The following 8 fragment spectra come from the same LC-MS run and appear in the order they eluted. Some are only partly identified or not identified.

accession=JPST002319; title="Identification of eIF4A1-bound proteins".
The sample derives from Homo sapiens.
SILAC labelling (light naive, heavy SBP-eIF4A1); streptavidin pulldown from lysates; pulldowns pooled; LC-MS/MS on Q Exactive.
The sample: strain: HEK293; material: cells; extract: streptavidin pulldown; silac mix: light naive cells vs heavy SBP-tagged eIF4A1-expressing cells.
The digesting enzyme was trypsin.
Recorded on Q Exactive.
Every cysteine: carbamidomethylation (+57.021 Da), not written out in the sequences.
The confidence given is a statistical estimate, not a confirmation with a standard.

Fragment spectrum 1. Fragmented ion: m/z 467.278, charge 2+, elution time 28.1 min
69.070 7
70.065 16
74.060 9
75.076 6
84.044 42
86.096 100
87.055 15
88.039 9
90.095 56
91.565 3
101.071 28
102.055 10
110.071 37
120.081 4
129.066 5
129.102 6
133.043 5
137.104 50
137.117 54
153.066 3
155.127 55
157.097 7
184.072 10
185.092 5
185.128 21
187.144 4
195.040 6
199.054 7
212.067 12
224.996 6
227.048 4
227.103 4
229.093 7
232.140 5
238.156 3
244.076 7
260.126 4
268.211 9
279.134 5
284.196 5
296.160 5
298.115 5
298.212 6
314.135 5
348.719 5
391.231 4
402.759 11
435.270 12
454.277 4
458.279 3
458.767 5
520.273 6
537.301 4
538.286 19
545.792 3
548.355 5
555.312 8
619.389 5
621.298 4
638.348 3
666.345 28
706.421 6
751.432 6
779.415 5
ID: ER[Label:13C(6)15N(4)]LEQIK[Label:13C(6)15N(2)]
Confidence: confident, 99%
Monoisotopic mass: 932.5410 Da
Peak identities: Imm-E-H2O (84.044), Imm-L/I (86.096), Imm-Q (101.071), a1 (102.055), y1-H2O (137.117), y1 (155.127), y2 (268.211), b2-NH3 (279.134), b2 (296.160), b3-H2O (391.231), y6 2+ (402.759), precursor-H2O 2+ (458.279), precursor-NH3 2+ (458.767), b4-H2O (520.273), int(R[Label:13C(6)15N(4)]LEQ) (537.301), b4 (538.286), a5 (638.348), b5 (666.345)

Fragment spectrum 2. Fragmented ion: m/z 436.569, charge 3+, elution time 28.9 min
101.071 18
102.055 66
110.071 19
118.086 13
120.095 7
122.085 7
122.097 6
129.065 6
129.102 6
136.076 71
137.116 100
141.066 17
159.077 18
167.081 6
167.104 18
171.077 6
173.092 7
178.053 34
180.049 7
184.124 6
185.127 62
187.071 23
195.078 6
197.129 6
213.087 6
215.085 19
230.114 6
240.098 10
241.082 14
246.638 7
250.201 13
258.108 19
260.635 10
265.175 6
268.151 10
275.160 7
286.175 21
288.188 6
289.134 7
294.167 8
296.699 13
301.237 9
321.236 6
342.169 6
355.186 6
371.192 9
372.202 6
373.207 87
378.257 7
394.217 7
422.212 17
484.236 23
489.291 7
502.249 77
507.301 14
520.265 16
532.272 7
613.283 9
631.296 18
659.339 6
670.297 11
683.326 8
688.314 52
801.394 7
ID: IK[Label:13C(6)15N(2)]QELGEESTR[Label:13C(6)15N(4)]
Confidence: confident, 99%
Monoisotopic mass: 1306.6848 Da
Peak identities: Imm-Q (101.071), Imm-E (102.055), y1 (185.127), b2 (250.201), y2 (286.175), int(QEL) (371.192), y3 (373.207), b3 (378.257), int(K[Label:13C(6)15N(2)]QE) (394.217), y4-H2O (484.236), b4-H2O (489.291), y4 (502.249), b4 (507.301), y5-H2O (613.283), y5 (631.296), y6-H2O (670.297), y6 (688.314), y7 (801.394)

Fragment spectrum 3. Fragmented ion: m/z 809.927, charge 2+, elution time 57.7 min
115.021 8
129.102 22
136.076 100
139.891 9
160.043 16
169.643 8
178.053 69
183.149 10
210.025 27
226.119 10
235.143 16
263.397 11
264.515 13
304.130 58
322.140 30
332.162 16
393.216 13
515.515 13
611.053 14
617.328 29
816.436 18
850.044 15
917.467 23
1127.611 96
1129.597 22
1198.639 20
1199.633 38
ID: ASYVAPLTAQPATYR[Label:13C(6)15N(4)]
Confidence: probable, 90%
Monoisotopic mass: 1617.8390 Da
Peak identities: Imm-Y (136.076), int(QP) (226.119), b3-H2O (304.130), b3 (322.140), y5 (617.328), y7 (816.436), y8 (917.467), y10 (1127.611), y11 (1198.639)

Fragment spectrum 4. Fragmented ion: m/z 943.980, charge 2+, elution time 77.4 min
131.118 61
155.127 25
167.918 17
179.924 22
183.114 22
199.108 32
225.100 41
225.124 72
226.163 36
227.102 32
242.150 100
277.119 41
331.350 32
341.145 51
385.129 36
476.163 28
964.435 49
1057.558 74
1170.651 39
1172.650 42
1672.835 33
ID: LQSSDGEIFEVDVEIAK[Label:13C(6)15N(2)]
Confidence: probable, 90%
Monoisotopic mass: 1885.9400 Da
Peak identities: y1 (155.127), b2-NH3 (225.124), y2 (226.163), b2 (242.150), y9 (1057.558), y10 (1170.651)

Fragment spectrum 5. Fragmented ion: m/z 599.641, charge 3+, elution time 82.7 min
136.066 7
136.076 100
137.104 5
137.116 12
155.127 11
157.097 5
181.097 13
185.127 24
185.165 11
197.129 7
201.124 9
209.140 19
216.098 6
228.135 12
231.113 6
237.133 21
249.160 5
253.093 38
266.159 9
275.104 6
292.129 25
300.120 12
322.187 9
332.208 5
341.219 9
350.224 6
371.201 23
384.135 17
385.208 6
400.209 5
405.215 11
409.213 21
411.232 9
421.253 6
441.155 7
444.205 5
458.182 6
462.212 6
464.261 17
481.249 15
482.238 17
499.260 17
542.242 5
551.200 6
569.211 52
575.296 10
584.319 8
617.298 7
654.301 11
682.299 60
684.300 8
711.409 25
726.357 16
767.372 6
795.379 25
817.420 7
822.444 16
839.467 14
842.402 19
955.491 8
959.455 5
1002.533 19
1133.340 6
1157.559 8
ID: DHMGQLLYQLVQSEK[Label:13C(6)15N(2)]
Confidence: confident, 99%
Monoisotopic mass: 1795.9018 Da
Peak identities: Imm-Y (136.076), y1-H2O (137.116), y1 (155.127), int(QS) (216.098), int(VQ) (228.135), b2 (253.093), y2-H2O (266.159), int(YQ) (292.129), int(QLV) (341.219), y3 (371.201), b3 (384.135), int(LYQ) (405.215), y7-H2O 2+ (411.232), b4 (441.155), int(VQSE) (444.205), y4-H2O (481.249), y4-NH3 (482.238), y4 (499.260), b5-H2O (551.200), b5 (569.211), a6 (654.301), b6 (682.299), y6 (711.409), b7 (795.379), y7-NH3 (822.444), y7 (839.467), y8 (1002.533)

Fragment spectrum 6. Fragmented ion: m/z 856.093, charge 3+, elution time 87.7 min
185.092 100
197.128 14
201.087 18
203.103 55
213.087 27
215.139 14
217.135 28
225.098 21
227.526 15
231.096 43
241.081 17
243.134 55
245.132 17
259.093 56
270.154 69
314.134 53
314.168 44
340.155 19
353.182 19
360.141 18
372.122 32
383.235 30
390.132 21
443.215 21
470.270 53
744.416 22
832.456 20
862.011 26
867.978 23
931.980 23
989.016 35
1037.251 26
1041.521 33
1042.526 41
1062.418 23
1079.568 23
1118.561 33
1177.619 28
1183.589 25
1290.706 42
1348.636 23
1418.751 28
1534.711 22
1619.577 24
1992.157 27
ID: TTEEMLEAELELK[Label:13C(6)15N(2)]AEEELSIDK[Label:13C(6)15N(2)]
Confidence: probable, 90%
Monoisotopic mass: 2565.2590 Da
Peak identities: b2-H2O (185.092), b2 (203.103), y2 (270.154), b3-H2O (314.134), int(TEE) (360.141), int(EEM-H2O) (372.122), y3 (383.235), int(EEM) (390.132), int(LEAE) (443.215), y4 (470.270), y9 (1041.521), y9 isotope (1042.526), y10 (1177.619), y11 (1290.706)

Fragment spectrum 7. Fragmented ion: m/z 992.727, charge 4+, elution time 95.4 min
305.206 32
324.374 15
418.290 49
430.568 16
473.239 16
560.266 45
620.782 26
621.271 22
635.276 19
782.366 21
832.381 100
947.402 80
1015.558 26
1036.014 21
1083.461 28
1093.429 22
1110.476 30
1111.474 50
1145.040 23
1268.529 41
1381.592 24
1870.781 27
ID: LQAEWHDSDWILSVPAK[Label:13C(6)15N(2)]LPEIEEYYDGNTSSNSR[Label:13C(6)15N(4)]
Confidence: possible, 60%
Peak identities: int(PAK[Label:13C(6)15N(2)]) (305.206), int(PAK[Label:13C(6)15N(2)]L) (418.290), y4 (473.239), y5 (560.266), b13-H2O 2+ (782.366), y8 (832.381), y9 (947.402), y10-NH3 (1093.429), y10 (1110.476), b10 (1268.529), b11 (1381.592), y16 (1870.781)

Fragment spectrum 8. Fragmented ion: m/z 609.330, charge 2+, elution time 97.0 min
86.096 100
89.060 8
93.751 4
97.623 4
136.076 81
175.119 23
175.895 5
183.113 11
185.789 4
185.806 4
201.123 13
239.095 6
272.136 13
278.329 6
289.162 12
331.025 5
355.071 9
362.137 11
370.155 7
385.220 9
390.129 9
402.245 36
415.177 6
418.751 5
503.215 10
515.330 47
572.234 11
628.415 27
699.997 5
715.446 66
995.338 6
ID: MIEESGNK[Label:13C(6)15N(2)]R[Label:13C(6)15N(4)]K[Label:13C(6)15N(2)]
Confidence: unlikely, 15%
Alternatives: VWKECILNR (unlikely, 10%)
Peak identities for the leading candidate: Imm-L/I (86.096), b4 (503.215), b5-H2O (572.234), y5 (628.415), y6 (715.446)